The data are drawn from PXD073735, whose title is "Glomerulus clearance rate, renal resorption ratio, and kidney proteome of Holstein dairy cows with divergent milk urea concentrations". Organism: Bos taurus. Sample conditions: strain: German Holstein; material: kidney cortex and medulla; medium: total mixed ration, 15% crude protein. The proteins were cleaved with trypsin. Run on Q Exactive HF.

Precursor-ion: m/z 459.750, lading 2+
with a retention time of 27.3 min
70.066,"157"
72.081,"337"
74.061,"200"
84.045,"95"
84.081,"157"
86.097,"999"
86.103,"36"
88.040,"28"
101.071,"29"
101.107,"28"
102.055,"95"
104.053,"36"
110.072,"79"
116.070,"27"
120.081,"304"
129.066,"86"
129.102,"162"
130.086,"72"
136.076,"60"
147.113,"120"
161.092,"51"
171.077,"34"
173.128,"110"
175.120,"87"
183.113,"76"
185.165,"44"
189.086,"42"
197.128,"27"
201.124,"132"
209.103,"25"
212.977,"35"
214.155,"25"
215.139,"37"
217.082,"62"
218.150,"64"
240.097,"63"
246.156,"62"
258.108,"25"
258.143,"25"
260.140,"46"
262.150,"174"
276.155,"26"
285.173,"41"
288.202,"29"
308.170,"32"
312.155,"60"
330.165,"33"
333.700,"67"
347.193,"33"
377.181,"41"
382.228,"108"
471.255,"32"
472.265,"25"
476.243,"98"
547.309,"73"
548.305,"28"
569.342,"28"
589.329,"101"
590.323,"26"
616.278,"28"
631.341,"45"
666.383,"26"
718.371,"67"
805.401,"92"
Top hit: ISEIVDSR (secure, 99%)
Formula: C38H67N11O15; Calculated mass: 917.4818 Da; Intensity explained: 50%; Bonds covered: 7 of 7; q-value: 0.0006; Protein match: Phosphatidylinositol 3-kinase regulatory subunit alpha (PIK3R1, P23727); Location: 535-542; Species: Bos taurus; Observed mass: 917.485 Da; Residues the ladder does not order: none
Peak annotations: y1 at 175.120, y2 at 262.150, y3 at 377.181, y4 at 476.243, y5 at 589.329, y6 at 718.371, y7 at 805.401, b2 at 201.124, b3 at 330.165, b2-H2O at 183.113, b3-H2O at 312.155, a2 at 173.128, internal SE-CO at 189.086, internal SE at 217.082, V immonium at 72.081, E-H2O immonium at 84.045, L/I immonium at 86.097, D immonium at 88.040, E immonium at 102.055